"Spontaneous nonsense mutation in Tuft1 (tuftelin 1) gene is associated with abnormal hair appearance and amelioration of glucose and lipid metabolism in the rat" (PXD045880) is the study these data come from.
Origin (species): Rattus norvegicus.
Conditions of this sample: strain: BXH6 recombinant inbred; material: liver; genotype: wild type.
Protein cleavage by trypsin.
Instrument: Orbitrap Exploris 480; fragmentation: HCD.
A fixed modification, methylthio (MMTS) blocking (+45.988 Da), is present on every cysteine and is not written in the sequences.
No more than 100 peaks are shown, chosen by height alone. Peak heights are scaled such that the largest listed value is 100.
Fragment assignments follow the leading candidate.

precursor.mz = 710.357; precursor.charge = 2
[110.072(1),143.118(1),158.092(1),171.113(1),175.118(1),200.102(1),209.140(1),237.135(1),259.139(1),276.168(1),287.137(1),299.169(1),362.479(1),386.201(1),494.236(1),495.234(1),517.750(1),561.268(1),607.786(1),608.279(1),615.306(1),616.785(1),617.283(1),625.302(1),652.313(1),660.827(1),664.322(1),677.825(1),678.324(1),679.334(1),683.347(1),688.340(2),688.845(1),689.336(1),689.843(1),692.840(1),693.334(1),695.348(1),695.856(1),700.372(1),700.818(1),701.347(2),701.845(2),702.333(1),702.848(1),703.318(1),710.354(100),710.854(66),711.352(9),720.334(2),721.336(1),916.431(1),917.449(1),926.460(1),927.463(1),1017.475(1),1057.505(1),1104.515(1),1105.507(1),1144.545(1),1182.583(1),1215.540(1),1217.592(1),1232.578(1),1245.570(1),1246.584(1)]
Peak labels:
175.118: y1 +R
276.168: y2 +T
494.236: y4 +MS
720.334: y6 +PE
517.750: y9++ +TGR
561.268: y10++ +S
625.302: y11++ +Q
660.827: y12++ +A
171.113: b2 +VA
299.169: b3 +Q
386.201: b4 +S
700.372: b7 +TGR
926.460: b9 +PE
1057.505: b10 +M
1144.545: b11 +S
1245.570: b12 +T
158.092: y1-NH3
259.139: y2-NH3
702.333: y6-H2O
703.318: y6-NH3
916.431: y8-NH3
1017.475: y9-NH3
1104.515: y10-NH3
1232.578: y11-NH3
616.785: y11-NH3++
652.313: y12-NH3++
683.347: b7-NH3
143.118: a2
1217.592: a12
701.347: parent-H2O++
701.845: parent-NH3++
710.354: parent++
200.102: int AQ
287.137: int AQS
617.283: y11-NH3++ iso1
710.854: parent++ iso1
711.352: parent++ iso2
721.336: y6 iso1
927.463: b9 iso1
1246.584: b12 iso1
Suggested sequence: VAQSTGRPEMSTR, almost certain
PTMs: none
Cleavages seen: 9 of 12
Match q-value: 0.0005
Precursor neutral mass: 1418.699 Da
Residues whose order the peaks leave open: T5-R7, P8-E9